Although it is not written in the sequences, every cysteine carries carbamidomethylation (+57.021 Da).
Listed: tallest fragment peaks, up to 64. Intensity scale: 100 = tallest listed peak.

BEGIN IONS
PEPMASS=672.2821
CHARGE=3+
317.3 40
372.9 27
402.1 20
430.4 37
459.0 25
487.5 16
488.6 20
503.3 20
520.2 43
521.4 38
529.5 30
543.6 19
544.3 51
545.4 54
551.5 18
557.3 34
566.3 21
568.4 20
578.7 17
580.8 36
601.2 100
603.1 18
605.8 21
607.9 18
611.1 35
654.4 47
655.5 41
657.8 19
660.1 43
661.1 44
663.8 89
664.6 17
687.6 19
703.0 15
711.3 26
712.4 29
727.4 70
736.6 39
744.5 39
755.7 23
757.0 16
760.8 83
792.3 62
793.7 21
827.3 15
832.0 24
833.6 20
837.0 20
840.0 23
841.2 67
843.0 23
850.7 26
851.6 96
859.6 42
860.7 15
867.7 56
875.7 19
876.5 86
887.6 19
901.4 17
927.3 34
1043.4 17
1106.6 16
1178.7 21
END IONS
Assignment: EALT(+79.97)PM(+15.99)HS(+79.97)IDAENLAAR, very high
Mods: phosphorylation on T4, oxidation on M6 and phosphorylation on S8; Chemical formula: C77H129N23O34P2S; Calculated monoisotopic mass: 2013.8268 Da; Precursor error: -1.2 ppm; Bond coverage: 11 of 16; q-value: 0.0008; Observed mass: 2013.824 Da
Peak identities: y3+ (317.3), y7++ (372.9), y4+ (430.4), y5+ (544.3), b9++ (578.7), y15+++ (605.8), b12-H3PO4++ (687.6), a6+ (711.3), y12++ (712.4), b12++ (736.6), y7+ (744.5), y13++ (760.8), b13++ (793.7), y14++ (851.6), y8+ (859.6), y8+ isotope (860.7), b7+ (876.5), b8+ (1043.4)

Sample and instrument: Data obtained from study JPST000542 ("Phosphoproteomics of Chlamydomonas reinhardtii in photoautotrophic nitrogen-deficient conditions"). The study asks which phosphorylation events depend on the kinase TAR1 in Chlamydomonas reinhardtii under photoautotrophic nitrogen-deficient conditions with air containing 5% CO2. Wild type, the tar1-1 mutant and a third line (C1, probably a complemented line) were sampled at 0, 0.5 and 6 h, with four replicates each, for phosphoproteomics. Phosphopeptide-enriched digests of Chlamydomonas cells analysed by LC-MS/MS on an LTQ Orbitrap. Experimental condition: organism: Chlamydomonas reinhardtii; material: cells; genotype: tar1-1 mutant; medium: photoautotrophic, nitrogen-deficient, air with 5% CO2. Digestion was done with trypsin. Instrument for these spectra: LTQ Orbitrap. MS2 resolution: low (0.5 m/z tolerance).